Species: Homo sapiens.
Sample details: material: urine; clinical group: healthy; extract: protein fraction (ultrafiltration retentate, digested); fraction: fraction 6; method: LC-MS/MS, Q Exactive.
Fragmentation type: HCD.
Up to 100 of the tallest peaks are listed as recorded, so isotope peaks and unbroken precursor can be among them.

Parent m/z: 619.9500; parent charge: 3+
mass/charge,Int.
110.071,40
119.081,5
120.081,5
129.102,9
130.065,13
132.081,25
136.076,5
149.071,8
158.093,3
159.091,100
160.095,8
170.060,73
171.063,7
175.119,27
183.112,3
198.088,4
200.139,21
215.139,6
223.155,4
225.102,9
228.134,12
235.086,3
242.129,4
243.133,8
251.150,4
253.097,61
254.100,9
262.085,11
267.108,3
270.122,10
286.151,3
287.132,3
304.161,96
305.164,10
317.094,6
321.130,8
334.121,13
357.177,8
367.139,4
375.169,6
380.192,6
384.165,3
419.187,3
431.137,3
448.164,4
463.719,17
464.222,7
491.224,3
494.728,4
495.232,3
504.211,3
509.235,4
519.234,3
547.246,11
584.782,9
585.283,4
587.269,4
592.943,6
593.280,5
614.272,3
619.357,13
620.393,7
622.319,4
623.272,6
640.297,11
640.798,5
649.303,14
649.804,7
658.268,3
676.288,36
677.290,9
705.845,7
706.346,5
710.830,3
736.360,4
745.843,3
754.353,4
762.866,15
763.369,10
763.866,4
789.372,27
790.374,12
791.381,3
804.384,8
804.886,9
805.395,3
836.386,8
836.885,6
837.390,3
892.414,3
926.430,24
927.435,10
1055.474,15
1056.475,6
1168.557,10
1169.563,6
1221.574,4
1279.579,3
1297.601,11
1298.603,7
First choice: WM[Oxidation]NIELEHIEQDER, probability 99%
Modifications: oxidation on M2; Formula: C79H120N22O28S; Monoisotopic mass: 1856.8363 Da; Intensity explained: 69%; Backbone bonds with an ion: 13 of 13; Protein: Neural cell adhesion molecule L1-like protein (CHL1, O00533); Location: 166-179; Organism: Homo sapiens
What each peak is:
  175.119 y1+
  304.161 y2+
  419.187 y3+
  547.246 y4+
  676.288 y5+
  789.372 y6+
  926.430 y7+
  463.719 y7++
  1055.474 y8+
  1168.557 y9+
  584.782 y9++
  1297.601 y10+
  649.303 y10++
  705.845 y11++
  762.866 y12++
  836.386 y13++
  334.121 b2+
  448.164 b3+
  158.093 y1-NH3+
  286.151 y2-H2O+
  287.132 y2-NH3+
  519.234 y8-H2O++
  1279.579 y10-H2O+
  640.297 y10-H2O++
  754.353 y12-NH3++
  804.384 y13-CH4SO++
  270.122 b2-CH4SO+
  384.165 b3-CH4SO+
  431.137 b3-NH3+
  614.272 prec-NH3+++
  200.139 internal NI-CO
  215.139 internal IE-CO
  223.155 internal HI-CO
  228.134 internal NI
  243.133 internal IE
  251.150 internal HI
  262.085 internal M[Oxidation]N
  267.108 internal EH
  357.177 internal NIE
  375.169 internal M[Oxidation]NI
  380.192 internal LEH
  504.211 internal M[Oxidation]NIE
  509.235 internal ELEH
  110.071 imm H
  159.091 imm W
  160.095 imm W 13C
  305.164 y2+ 13C
  464.222 y7++ 13C
  585.283 y9++ 13C
  640.798 y10-H2O++ 13C
  649.804 y10++ 13C
  677.290 y5+ 13C
  706.346 y11++ 13C
  763.369 y12++ 13C
  763.866 y12++ 13C2
  790.374 y6+ 13C
  791.381 y6+ 13C2
  804.886 y13-CH4SO++ 13C
  836.885 y13++ 13C
  837.390 y13++ 13C2
  927.435 y7+ 13C
  1056.475 y8+ 13C
  1169.563 y9+ 13C
  1298.603 y10+ 13C